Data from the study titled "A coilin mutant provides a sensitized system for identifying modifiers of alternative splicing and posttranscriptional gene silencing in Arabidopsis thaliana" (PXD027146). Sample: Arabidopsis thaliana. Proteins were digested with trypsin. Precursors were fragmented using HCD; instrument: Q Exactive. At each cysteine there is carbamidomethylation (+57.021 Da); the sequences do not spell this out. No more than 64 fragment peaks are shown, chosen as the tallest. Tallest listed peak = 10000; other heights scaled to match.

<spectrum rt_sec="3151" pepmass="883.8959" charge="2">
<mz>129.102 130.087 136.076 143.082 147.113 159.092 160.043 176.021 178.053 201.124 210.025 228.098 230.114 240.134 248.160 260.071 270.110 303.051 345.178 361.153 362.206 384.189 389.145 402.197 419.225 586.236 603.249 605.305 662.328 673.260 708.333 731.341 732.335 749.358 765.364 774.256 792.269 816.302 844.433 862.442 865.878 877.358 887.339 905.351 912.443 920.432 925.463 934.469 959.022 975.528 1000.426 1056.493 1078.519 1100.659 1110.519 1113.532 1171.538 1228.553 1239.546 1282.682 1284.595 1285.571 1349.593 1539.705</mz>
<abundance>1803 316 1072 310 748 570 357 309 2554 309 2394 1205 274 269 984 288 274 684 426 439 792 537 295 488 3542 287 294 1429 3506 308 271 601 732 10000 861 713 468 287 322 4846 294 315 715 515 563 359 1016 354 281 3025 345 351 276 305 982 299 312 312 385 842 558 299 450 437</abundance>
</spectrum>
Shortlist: no peptide assigned
Precursor neutral mass: 1765.777 Da